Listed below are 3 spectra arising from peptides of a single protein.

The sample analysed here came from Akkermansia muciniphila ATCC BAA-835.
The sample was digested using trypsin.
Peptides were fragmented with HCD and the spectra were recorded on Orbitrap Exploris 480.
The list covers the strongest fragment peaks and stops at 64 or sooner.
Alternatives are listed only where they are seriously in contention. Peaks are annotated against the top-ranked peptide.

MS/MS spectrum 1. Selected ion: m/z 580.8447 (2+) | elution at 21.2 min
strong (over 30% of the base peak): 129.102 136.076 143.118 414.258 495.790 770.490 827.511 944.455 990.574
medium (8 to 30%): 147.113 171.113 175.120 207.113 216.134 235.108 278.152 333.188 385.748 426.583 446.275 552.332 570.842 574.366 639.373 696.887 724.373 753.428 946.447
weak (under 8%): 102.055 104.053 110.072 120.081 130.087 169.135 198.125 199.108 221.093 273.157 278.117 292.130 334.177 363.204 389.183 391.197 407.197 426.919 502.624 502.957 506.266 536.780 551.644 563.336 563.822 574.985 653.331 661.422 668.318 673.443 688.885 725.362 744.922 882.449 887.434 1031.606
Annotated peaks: 175.120 y1, 333.188 y3, 446.275 y4, 574.366 y5, 770.490 y7, 385.748 y7²⁺, 827.511 y8, 414.258 y8²⁺, 990.574 y9, 495.790 y9²⁺, 552.332 y10²⁺, 171.113 b2, 334.177 b3, 391.197 b4, 143.118 a2, 363.204 a4, 221.093 int YG, 136.076 immonium Y
Interpretation: GIYGPVKLGTR (high)
Likely co-fragmented peptide: SKGYAFVEMK/2 at m/z 580.29, with 147.113 y1, 216.134 b2, 273.157 b3, 278.152 y2, 407.197 y3, 506.266 y4, 653.331 y5, 724.373 y6, 887.434 y7, 944.455 y8

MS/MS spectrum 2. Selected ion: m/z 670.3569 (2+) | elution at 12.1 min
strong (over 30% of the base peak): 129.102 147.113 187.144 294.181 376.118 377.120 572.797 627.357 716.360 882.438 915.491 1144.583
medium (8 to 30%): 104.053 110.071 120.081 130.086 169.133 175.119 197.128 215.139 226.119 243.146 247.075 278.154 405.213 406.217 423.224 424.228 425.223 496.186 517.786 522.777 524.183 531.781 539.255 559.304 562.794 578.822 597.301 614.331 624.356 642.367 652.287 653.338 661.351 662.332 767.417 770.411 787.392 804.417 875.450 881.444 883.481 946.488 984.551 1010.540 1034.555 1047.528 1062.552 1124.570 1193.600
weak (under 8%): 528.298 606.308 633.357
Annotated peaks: 147.113 y1, 278.154 y2, 425.223 y3, 624.356 y5, 716.360 b6, 787.392 b7, 915.491 b8, 1062.552 b9, 531.781 b9²⁺, 1193.600 b10, 597.301 b10²⁺, 129.102 y1-H2O, 130.086 y1-NH3, 522.777 b9-H2O²⁺, 661.351 precursor-H2O²⁺, 104.053 immonium M, 120.081 immonium F
Interpretation: LRTTEDAKFMK (fairly high); LTRTEDAKFMK (very low)
These differ by one swap of neighbours.

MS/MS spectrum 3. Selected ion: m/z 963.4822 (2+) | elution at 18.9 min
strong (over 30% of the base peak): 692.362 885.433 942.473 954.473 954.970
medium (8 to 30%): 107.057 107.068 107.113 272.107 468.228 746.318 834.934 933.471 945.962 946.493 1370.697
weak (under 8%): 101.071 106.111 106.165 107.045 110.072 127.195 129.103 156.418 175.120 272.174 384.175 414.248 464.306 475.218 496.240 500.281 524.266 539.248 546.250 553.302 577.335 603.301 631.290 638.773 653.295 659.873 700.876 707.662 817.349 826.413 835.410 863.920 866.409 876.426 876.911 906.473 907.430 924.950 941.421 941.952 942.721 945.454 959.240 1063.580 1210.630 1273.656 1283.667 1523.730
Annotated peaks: 175.120 y1, 524.266 y3, 653.295 y4, 906.473 y6, 700.876 y10²⁺, 834.934 y12²⁺, 907.430 b8, 1273.656 b11, 876.426 b14²⁺, 692.362 y10-NH3²⁺, 826.413 y12-NH3²⁺, 101.071 a2, 954.473 precursor-H2O²⁺, 954.970 precursor-NH3²⁺, 110.072 immonium H
Interpretation: GAEMHPQRIPREYWR (high)

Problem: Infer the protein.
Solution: Beta-galactosidase (Amuc_0771, B2UQ71).

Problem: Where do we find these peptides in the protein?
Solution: GAEMHPQRIPREYWR (66-80), LRTTEDAKFMK (162-172), GIYGPVKLGTR (506-516).

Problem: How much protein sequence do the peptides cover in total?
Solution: Sequence coverage is 6% (37 of 643 residues).